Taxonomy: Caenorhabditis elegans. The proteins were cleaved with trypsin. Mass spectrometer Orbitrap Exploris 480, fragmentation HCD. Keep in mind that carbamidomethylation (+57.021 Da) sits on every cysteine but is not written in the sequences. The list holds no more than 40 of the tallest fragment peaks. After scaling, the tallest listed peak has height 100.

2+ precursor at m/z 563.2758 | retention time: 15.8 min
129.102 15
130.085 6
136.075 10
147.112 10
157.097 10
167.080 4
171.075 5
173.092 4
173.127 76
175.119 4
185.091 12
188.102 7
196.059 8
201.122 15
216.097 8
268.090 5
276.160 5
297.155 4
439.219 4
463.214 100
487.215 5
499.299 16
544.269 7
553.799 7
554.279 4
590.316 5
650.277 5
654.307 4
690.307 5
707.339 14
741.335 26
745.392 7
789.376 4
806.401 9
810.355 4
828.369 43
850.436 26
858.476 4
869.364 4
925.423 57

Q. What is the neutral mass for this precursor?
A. Take the m/z, subtract 1.00728, multiply what remains by 2, and you get 1124.537 Da.

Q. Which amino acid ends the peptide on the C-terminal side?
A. Lysine, symbol K.

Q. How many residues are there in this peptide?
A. 10 residues long.

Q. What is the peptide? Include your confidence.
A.
#1 SIPSSSQYEK - 99%

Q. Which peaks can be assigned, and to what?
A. 129.102 y1-H2O, 130.085 y1-NH3, 136.075 immonium Y, 147.112 y1, 157.097 PS-CO internal, 167.080 PS-H2O internal, 173.127 a2, 185.091 PS internal, 188.102 SQ-CO internal, 201.122 b2, 216.097 SQ internal, 439.219 y3, 463.214 y8 2+, 487.215 PSSSQ internal, 650.277 PSSSQY internal, 654.307 y5, 741.335 y6, 810.355 y7-H2O, 828.369 y7, 925.423 y8

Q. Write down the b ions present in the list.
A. b2.